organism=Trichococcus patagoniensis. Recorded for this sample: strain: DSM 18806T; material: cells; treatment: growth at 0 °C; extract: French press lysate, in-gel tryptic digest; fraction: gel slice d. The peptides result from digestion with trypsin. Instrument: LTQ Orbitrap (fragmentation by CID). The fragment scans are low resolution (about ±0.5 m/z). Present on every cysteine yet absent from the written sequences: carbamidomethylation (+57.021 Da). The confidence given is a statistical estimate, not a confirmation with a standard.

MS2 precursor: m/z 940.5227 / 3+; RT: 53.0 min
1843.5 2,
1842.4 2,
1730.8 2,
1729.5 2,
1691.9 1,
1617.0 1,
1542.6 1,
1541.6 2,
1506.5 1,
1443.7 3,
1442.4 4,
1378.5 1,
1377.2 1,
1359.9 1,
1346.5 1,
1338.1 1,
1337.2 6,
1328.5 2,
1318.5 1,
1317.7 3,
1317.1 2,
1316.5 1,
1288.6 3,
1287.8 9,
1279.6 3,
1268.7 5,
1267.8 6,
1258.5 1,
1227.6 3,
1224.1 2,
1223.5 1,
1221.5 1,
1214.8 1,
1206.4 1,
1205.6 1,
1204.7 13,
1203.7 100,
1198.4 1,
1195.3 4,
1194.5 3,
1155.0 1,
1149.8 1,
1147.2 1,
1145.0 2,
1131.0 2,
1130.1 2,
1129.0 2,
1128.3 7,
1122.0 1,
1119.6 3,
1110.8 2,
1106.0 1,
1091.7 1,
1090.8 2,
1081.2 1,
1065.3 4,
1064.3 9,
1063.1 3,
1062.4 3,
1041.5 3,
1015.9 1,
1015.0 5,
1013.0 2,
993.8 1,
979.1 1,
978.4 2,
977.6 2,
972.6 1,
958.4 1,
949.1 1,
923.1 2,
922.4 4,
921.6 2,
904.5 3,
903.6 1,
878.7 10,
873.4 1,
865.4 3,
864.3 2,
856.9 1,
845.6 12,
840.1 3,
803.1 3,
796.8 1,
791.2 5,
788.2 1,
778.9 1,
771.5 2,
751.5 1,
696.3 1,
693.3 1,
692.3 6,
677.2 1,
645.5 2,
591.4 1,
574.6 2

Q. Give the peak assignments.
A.
692.3 y6
693.3 y6 isotope
791.2 y7
845.6 y24+++
865.4 y16++
878.7 y25+++
904.5 y8
1015.0 b20++
1041.5 y9
1064.3 b21++
1128.3 y10
1203.7 y23++
1227.6 y11
1267.8 y24++
1287.8 b25++
1317.1 y25++
1328.5 y12
1337.2 b26++

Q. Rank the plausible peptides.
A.
1. SVVKPANPAILGMVNTVSHLVTSEEVK (prob. 0.99)

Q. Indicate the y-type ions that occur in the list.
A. y6, y7, y8, y9, y10, y11, y12, y16, y23, y24 and y25.